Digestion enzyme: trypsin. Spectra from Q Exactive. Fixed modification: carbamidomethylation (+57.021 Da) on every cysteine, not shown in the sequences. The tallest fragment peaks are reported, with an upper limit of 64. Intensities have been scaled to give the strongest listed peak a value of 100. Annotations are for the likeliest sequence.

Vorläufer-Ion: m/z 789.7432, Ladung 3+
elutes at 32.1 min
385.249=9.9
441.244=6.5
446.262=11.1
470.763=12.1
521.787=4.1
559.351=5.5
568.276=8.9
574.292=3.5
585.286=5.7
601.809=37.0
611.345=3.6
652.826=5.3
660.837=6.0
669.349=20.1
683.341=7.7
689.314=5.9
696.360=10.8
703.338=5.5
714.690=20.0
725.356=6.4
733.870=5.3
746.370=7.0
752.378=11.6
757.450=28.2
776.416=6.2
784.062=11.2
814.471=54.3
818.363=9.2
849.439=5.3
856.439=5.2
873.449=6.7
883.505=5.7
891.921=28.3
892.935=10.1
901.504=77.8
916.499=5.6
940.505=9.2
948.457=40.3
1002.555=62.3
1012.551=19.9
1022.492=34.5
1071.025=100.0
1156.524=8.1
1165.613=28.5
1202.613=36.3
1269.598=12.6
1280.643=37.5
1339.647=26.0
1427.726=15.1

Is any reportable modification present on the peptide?
Negative.

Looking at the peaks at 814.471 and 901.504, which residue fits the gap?
The distance between the peaks is 87.033, which fits the residue mass of serine (S), 87.032.

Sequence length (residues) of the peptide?
Its length is 21 residues.

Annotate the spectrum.
446.262  y4
470.763  b8++
559.351  y5
601.809  b10++
611.345  internal PTIEVA
683.341  b11++
703.338  internal PISEEF
725.356  b12-NH3++
733.870  b12++
757.450  y7
784.062  p-NH3+++
814.471  y8
883.505  y9-H2O
901.504  y9
940.505  b8
1002.555  y10
1165.613  y11
1202.613  b10
1280.643  y12
1427.726  y13

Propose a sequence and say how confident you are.
KQKPISEEFDYTSGPTIEVAK (confidence 0.99)

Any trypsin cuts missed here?
Missed after K1; count 1.

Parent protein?
Large ribosomal subunit protein uL18c (RPL18, Q9SX68), residues 105 to 125; number of other genes with the same peptide: 1.